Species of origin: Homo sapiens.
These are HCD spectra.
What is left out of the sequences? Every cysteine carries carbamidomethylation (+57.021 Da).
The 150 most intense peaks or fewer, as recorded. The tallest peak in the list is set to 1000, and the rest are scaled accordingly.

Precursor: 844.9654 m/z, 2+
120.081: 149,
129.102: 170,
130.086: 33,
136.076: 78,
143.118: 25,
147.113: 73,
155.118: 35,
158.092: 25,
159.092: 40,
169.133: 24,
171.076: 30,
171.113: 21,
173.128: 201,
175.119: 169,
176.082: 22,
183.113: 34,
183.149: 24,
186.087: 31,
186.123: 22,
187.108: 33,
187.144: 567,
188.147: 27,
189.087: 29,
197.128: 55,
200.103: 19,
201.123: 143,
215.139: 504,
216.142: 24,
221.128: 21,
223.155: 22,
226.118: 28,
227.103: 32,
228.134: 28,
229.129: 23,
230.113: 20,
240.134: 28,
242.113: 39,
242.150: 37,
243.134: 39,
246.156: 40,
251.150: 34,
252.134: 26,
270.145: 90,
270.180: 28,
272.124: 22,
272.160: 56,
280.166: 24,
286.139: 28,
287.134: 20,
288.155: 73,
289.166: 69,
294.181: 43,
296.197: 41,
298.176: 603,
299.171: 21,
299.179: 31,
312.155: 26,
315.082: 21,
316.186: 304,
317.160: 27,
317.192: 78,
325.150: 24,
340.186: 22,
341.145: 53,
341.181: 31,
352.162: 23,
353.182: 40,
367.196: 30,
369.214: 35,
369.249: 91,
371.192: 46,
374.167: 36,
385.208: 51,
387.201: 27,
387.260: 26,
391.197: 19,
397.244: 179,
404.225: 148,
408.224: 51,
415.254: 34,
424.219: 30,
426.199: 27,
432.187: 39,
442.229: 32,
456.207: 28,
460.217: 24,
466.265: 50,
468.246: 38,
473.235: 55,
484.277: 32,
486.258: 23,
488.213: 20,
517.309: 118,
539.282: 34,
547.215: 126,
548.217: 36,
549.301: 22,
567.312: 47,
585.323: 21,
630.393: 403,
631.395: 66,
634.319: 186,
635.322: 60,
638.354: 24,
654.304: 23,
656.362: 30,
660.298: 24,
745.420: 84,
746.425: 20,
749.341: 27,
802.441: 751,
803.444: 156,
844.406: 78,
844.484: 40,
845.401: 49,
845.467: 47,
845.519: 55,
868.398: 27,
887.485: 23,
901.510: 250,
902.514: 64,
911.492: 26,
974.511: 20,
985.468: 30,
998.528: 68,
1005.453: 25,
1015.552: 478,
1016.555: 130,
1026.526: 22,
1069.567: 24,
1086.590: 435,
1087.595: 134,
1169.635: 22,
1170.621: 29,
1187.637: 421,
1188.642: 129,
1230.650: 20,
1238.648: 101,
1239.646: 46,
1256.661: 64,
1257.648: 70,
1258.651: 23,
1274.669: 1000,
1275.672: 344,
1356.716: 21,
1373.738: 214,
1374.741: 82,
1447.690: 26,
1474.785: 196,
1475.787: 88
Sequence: TLTVSTANVGDILSAAR
ID confidence: high, 99%
Chemical formula: C71H125N21O26; Calculated mass: 1687.9105 Da; Cleavages seen: 14 of 16; Species: Homo sapiens; Precursor neutral mass: 1687.916 Da
Ion assignments:
y1: 175.119
y2: 246.156
y4: 404.225
y5: 517.309
y6: 630.393
y7: 745.420
y8: 802.441
y9: 901.510
y10: 1015.552
y11: 1086.590
y12: 1187.637
y13: 1274.669
y14: 1373.738
y15: 1474.785
b2: 215.139
b3: 316.186
b4: 415.254
b9: 887.485
y1-NH3: 158.092
y2-NH3: 229.129
y4-NH3: 387.201
y10-NH3: 998.528
y11-NH3: 1069.567
y12-H2O: 1169.635
y12-NH3: 1170.621
y13-H2O: 1256.661
y13-NH3: 1257.648
y14-NH3: 1356.716
b2-H2O: 197.128
b3-H2O: 298.176
b4-H2O: 397.244
b5-H2O: 484.277
b6-H2O: 585.323
b7-H2O: 656.362
a2: 187.144
a4: 387.260
int ST-H2O: 171.076
int TV-CO: 173.128
int TV-H2O: 183.113
int AN: 186.087
int VS: 187.108
int ST: 189.087
int TV: 201.123
int SAA: 230.113
int TVS-H2O: 270.145
int VGD: 272.124
int LSA: 272.160
int GDI: 286.139
int TAN: 287.134
int TVS: 288.155
int STAN: 374.167
int VGDI: 385.208
a2 13C: 188.147
b2 13C: 216.142
b3-H2O 13C: 299.179
b3 13C: 317.192
y6 13C: 631.395
y7 13C: 746.425
y8 13C: 803.444
y9 13C: 902.514
y10 13C: 1016.555
y11 13C: 1087.595
y12 13C: 1188.642
y13-NH3 13C: 1258.651
y13 13C: 1275.672
y14 13C: 1374.741
y15 13C: 1475.787